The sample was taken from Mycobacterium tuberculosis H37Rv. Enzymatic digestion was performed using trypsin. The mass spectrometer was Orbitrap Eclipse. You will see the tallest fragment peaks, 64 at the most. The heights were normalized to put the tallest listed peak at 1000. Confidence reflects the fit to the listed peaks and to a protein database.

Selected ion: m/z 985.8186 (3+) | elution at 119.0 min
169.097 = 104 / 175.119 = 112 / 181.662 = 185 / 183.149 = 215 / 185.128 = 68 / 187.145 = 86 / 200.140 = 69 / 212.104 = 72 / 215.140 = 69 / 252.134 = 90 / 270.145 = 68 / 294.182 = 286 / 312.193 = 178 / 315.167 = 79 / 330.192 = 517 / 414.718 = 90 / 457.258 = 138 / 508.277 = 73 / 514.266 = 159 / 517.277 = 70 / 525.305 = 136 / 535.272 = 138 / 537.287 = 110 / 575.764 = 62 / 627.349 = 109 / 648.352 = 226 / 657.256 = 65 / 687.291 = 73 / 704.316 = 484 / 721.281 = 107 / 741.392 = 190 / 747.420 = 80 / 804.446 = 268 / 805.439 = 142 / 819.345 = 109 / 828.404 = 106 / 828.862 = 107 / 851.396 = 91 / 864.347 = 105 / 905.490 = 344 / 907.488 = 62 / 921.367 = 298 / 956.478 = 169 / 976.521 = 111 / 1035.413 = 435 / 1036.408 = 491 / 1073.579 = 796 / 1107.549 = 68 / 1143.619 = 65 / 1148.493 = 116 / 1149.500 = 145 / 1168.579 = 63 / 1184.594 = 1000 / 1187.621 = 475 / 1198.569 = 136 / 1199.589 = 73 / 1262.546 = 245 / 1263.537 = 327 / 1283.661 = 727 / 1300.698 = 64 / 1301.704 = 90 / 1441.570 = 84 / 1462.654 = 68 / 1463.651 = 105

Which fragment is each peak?
175.119 is y1; 294.182 is int. PIT-H2O; 312.193 is int. PIT; 315.167 is int. INS; 414.718 is b7^2; 514.266 is b4; 525.305 is int. PITVN; 627.349 is b5; 687.291 is y6-NH3; 704.316 is y6; 741.392 is b6; 864.347 is y7; 921.367 is y8; 956.478 is b8; 1035.413 is y9; 1036.408 is y9 isotope; 1148.493 is y10; 1149.500 is y10 isotope; 1184.594 is b10; 1262.546 is y11; 1283.661 is b11; 1462.654 is y13; 1463.651 is y13 isotope

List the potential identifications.
* RLEDINSQLDVPITVNINGC[Carbamidomethyl]PNSC[Carbamidomethyl]AR	0.99
Looks chimeric with: LADGEEVHGEC[Carbamidomethyl]DELTINPATGVLTVC[Carbamidomethyl]R (3+), giving 185.128 is b2; 648.352 is y5; 747.420 is y6; 804.446 is y7; 851.396 is b8; 905.490 is y8; 976.521 is y9; 1073.579 is y10; 1187.621 is y11